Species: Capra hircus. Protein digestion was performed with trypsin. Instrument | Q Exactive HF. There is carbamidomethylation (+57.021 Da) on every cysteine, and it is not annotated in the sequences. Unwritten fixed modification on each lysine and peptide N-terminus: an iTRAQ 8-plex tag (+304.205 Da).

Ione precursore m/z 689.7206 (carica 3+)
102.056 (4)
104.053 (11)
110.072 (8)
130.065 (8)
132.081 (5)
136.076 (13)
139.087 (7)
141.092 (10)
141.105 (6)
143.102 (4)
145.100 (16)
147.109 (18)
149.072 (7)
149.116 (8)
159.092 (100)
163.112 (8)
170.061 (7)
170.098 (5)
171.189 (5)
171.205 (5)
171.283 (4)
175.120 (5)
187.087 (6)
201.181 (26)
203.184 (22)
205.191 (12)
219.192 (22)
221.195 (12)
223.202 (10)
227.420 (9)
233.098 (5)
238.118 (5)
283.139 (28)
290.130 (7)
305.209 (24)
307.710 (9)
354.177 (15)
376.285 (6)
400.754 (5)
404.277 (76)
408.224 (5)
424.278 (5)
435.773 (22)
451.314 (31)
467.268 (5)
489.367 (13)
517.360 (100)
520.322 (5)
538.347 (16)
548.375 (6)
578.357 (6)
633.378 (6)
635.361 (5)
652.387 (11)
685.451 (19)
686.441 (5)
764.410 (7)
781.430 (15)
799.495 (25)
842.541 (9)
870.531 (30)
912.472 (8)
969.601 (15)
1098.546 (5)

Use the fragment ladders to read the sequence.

From precursor m/z 689.7206 and charge 3+, the neutral mass comes to 2066.140 Da.

Start at 19.018 (water plus a proton) and follow the y series from the C-terminus:
y1 451.314: +432.296 = K(+304.21)
y2 538.347: +87.033 = S
y3 652.387: +114.040 = N
y4 781.430: +129.043 = E
y5 912.472: +131.042 = M
y6 1098.546: +186.074 = W
How far from the last y ion to MH+? 968.60 = a gap of unknown composition

b series | from N-terminus | start H+ (1.007):
b1 404.277: +403.270 = V with the terminal +304.21
b2 517.360: +113.083 = L/I
b4 685.451: +168.091 = a gap that may be A + P (this step gives no order)
b5 799.495: +114.044 = N
b6 870.531: +71.036 = A
b7 969.601: +99.070 = V

That gives VL[168.091 Da]NAVWMENSK; these steps do not settle the rest. Read L as L or I.

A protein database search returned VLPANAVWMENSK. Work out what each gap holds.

168.091 = PA (calculated 168.090)
Calculated mass 2066.144 Da; observed 2066.140 Da.

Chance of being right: 0.99
Annotated peaks: 104.053: imm. M; 159.092: imm. W; 283.139: internal-PAN; 305.209: intact tag; 354.177: internal-PANA; 376.285: a1; 404.277: b1; 451.314: y1; 489.367: a2; 517.360: b2; 538.347: y2; 635.361: y3-NH3; 652.387: y3; 685.451: b4; 764.410: y4-NH3; 781.430: y4; 799.495: b5; 870.531: b6; 912.472: y5; 969.601: b7; 1098.546: y6